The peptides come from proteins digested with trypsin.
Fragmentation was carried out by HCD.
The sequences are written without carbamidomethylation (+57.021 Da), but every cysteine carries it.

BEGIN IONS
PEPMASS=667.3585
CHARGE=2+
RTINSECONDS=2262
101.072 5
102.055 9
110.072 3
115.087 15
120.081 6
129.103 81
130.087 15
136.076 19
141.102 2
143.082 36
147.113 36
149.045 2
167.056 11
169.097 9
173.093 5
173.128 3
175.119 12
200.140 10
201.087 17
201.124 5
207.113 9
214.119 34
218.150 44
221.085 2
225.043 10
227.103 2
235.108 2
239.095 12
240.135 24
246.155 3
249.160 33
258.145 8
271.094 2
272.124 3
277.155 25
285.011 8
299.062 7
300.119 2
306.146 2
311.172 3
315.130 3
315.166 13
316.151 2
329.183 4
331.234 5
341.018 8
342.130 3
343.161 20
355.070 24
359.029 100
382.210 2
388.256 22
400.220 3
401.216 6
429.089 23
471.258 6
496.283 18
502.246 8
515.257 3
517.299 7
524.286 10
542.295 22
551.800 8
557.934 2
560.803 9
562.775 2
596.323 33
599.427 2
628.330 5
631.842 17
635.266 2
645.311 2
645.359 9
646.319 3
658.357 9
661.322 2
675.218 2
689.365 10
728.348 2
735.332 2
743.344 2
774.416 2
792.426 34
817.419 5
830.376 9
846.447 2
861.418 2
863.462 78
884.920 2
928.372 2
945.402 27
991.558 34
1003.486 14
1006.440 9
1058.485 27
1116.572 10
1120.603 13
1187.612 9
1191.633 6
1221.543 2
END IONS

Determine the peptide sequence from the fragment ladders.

The neutral mass of the precursor (m/z 667.3585, 2+) is 1332.702 Da.

y ladder (C-terminus first), start = water + proton (19.018):
y1 147.113: +128.095 = K
y2 218.150: +71.037 = A
y3 331.234: +113.084 = L/I
y4 388.256: +57.022 = G
y5 517.299: +129.043 = E
y6 645.359: +128.060 = Q
y7 792.426: +147.067 = F
y8 863.462: +71.036 = A
y9 991.558: +128.096 = K
y10 1120.603: +129.045 = E
y11 1191.633: +71.030 = A
Interval from the last y ion to the full peptide (MH+): 142.08 = possibly A + A

Beginning at a proton (1.007), read the b ions from the N-terminus:
b2 143.082: +142.075 = possibly A + A
b3 214.119: +71.037 = A
b4 343.161: +129.042 = E
b5 471.258: +128.097 = K
b6 542.295: +71.037 = A
b7 689.365: +147.070 = F
b8 817.419: +128.054 = Q
b? 1003.486: +186.067 = a gap that could be W, or A + D, or E + G
b? 1116.572: +113.086 = L/I
b? 1187.612: +71.040 = A
The last b ion falls 128.09 short of MH+ minus water, which corresponds to K

From these steps alone: <142.075>AEKAFQEGLAK. I and L are not distinguished.

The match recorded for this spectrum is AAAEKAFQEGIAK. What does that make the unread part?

- AA: calculated 142.074, observed 142.075
Calculated mass 1332.704 Da; observed 1332.702 Da.

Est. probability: 99%
Marked peaks: 147.113 [y1], 218.150 [y2], 331.234 [y3], 388.256 [y4], 517.299 [y5], 645.359 [y6], 792.426 [y7], 863.462 [y8], 991.558 [y9], 496.283 [y9^2], 1120.603 [y10], 560.803 [y10^2], 1191.633 [y11], 596.323 [y11^2], 631.842 [y12^2], 143.082 [b2], 214.119 [b3], 343.161 [b4], 471.258 [b5], 542.295 [b6], 689.365 [b7], 817.419 [b8], 1003.486 [b10], 502.246 [b10^2], 1116.572 [b11], 1187.612 [b12], 129.103 [y1-H2O], 130.087 [y1-NH3], 200.140 [y2-H2O], 201.124 [y2-NH3], 628.330 [y6-NH3], 774.416 [y7-H2O], 551.800 [y10-H2O^2], 524.286 [b6-H2O], 115.087 [a2], 315.166 [a4], 658.357 [prec-H2O^2], 173.093 [int. AE-CO], 201.087 [int. AE], 240.135 [int. EK-H2O], 258.145 [int. EK], 272.124 [int. AAE], 311.172 [int. AEK-H2O], 315.130 [int. QEG], 329.183 [int. AEK], 400.220 [int. AAEK], 101.072 [imm(Q)], 102.055 [imm(E)], 120.081 [imm(F)]